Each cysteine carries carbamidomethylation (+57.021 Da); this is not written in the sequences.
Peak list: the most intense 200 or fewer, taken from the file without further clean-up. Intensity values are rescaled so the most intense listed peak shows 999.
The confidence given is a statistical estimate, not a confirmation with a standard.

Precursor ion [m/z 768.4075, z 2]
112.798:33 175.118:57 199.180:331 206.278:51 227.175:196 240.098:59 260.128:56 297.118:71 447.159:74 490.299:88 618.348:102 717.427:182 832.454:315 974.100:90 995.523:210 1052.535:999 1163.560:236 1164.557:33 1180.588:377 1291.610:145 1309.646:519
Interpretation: LLEQGYDVQTTIR
Estimated confidence: 99%
Modified residues: none; Chemical formula: C67H110N18O23; Bond coverage: 9 of 12; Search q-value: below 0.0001; Residues the ladder does not order: T10-I12
Explained peaks: 175.118 (y1); 199.180 (a2); 227.175 (b2); 490.299 (y4); 618.348 (y5); 717.427 (y6); 832.454 (y7); 995.523 (y8); 1052.535 (y9); 1163.560 (y10-NH3); 1164.557 (y10-NH3 13C); 1180.588 (y10); 1291.610 (y11-H2O); 1309.646 (y11)

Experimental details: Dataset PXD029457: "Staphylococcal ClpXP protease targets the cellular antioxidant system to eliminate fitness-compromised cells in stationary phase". Derived from Staphylococcus aureus. Cleavage enzyme: trypsin. The instrument used was Orbitrap Fusion Lumos.